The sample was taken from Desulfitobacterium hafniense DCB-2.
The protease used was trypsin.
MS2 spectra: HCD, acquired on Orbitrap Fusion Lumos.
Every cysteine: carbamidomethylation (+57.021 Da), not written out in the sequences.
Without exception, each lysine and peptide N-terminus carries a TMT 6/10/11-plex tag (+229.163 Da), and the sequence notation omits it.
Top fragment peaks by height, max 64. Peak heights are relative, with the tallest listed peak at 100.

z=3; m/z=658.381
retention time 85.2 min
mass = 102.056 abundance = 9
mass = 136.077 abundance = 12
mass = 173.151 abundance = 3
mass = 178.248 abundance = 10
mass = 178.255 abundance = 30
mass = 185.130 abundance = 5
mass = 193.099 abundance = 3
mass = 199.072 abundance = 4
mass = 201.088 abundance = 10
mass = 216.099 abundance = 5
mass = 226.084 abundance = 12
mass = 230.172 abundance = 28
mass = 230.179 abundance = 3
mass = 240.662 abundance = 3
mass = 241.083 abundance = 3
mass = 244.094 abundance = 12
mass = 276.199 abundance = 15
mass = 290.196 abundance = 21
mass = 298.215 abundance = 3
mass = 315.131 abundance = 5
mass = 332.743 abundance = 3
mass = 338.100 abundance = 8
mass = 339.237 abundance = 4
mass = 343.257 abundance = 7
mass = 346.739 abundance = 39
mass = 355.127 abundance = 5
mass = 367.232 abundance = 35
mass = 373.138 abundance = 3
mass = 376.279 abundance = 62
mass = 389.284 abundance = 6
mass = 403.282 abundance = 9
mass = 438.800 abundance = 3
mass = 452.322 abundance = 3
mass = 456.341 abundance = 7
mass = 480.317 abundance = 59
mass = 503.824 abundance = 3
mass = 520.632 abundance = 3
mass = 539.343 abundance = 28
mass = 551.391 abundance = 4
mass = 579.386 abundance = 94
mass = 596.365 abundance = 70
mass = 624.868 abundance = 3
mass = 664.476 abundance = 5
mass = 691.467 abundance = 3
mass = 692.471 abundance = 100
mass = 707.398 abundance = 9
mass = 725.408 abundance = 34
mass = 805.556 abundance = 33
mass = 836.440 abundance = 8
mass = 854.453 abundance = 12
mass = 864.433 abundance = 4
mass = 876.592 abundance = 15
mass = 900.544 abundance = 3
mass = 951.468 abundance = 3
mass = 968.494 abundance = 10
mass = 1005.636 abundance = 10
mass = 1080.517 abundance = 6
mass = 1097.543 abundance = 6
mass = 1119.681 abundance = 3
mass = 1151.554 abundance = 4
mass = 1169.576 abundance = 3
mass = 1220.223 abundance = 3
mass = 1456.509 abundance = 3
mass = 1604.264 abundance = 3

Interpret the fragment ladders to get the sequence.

For precursor m/z 658.381 and charge 3+: neutral mass 1972.121 Da.

Take water plus a proton (19.018) as the start and read the y series from the C-terminus:
y1 376.279: +357.261 = K(+229.16)
y2 539.343: +163.064 = Y
y3 596.365: +57.022 = G
y4 725.408: +129.043 = E
y5 854.453: +129.045 = E
y6 968.494: +114.041 = N
y7 1097.543: +129.049 = E
From: last y ion; to: whole peptide (MH+); difference: 875.59 = residues not identified by this step

From a start of one proton (1.007), the b ions read from the N-terminal end:
b1 367.232: +366.225 = H with the terminal +229.16
b2 480.317: +113.085 = L/I
b3 579.386: +99.069 = V
b4 692.471: +113.085 = L/I
b5 805.556: +113.085 = L/I
b6 876.592: +71.036 = A
b7 1005.636: +129.044 = E
b8 1119.681: +114.045 = N

Result: HLVLLAENEEGYK, 1972.104 Da (calculated). The steps do not tell L from I, so the letters chosen there are not shown by the ladders.

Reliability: 0.99
Labelled peaks: 376.28 [y1]; 539.34 [y2]; 596.37 [y3]; 725.41 [y4]; 854.45 [y5]; 968.49 [y6]; 1097.54 [y7]; 367.23 [b1]; 480.32 [b2]; 240.66 [b2²⁺]; 579.39 [b3]; 290.20 [b3²⁺]; 692.47 [b4]; 346.74 [b4²⁺]; 805.56 [b5]; 403.28 [b5²⁺]; 876.59 [b6]; 438.80 [b6²⁺]; 1005.64 [b7]; 1119.68 [b8]; 624.87 [b9²⁺]; 707.40 [y4-H2O]; 836.44 [y5-H2O]; 951.47 [y6-NH3]; 1080.52 [y7-NH3]; 1151.55 [y8-NH3]; 339.24 [a1]; 452.32 [a2]; 551.39 [a3]; 664.48 [a4]; 185.13 [int LA]; 201.09 [int AE]; 216.10 [int EN-CO]; 226.08 [int EN-H2O]; 244.09 [int EN]; 298.22 [int LLA]; 315.13 [int AEN]; 355.13 [int ENE-H2O]; 373.14 [int ENE]; 102.06 [immonium E]; 136.08 [immonium Y]; 230.17 [intact tag]